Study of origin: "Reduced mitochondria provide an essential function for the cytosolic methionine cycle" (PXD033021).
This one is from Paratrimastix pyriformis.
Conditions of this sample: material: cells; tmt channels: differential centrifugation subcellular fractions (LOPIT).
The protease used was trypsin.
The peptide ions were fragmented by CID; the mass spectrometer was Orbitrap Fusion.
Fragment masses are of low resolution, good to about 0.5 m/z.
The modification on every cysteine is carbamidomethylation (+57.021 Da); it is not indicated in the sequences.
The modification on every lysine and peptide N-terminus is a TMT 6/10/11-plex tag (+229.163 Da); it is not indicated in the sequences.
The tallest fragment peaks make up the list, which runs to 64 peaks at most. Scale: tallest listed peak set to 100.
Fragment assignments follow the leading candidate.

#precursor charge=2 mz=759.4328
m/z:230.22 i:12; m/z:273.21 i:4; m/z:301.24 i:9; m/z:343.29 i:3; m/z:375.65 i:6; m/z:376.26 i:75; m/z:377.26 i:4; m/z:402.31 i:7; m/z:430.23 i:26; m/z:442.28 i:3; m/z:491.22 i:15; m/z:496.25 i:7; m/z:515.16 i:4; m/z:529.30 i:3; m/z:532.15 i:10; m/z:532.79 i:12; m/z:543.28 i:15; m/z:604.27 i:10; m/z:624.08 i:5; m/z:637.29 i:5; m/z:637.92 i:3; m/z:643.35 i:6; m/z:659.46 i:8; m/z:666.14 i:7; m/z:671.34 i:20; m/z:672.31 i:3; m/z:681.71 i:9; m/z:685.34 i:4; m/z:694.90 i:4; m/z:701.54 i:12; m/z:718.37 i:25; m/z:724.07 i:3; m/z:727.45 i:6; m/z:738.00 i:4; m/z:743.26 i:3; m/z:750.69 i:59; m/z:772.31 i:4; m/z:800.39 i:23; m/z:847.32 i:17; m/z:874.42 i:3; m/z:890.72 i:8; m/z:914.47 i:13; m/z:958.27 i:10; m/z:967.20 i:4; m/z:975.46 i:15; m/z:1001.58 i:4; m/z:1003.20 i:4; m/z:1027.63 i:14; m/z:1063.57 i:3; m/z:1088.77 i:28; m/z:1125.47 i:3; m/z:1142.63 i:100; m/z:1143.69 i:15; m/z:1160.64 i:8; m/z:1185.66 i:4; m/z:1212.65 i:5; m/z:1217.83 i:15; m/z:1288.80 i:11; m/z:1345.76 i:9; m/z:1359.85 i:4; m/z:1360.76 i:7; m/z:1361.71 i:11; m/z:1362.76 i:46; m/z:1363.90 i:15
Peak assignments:
376.26: y1 +K
491.22: y2 +D
604.27: y3 +L
718.37: y4 +N
847.32: y5 +E
975.46: y6 +Q
301.24: b1 +A
430.23: b2 +E
543.28: b3 +L
671.34: b4 +Q
800.39: b5 +E
914.47: b6 +N
1027.63: b7 +L
1142.63: b8 +D
1125.47: b8-NH3
273.21: a1
402.31: a2
643.35: a4
772.31: a5
750.69: p-H2O++
377.26: y1 13C
672.31: b4 13C
1143.69: b8 13C
Ranking: {"AELQENLDK": "near certain, 99%"}
Mods: only the fixed ones
Chemical formula: C60[13C]8H114N14[15N]2O22
Monoisotopic mass: 1516.8503 Da
Mass error: +0.5 ppm
Share of listed intensity explained: 59%
Bonds covered: 8 of 8
Protein: 26S proteasome regulatory subunit 6A (PAPYR_2839, A0ABQ8USB8)
Precursor neutral mass: 1516.851 Da
Order not shown by the fragments: none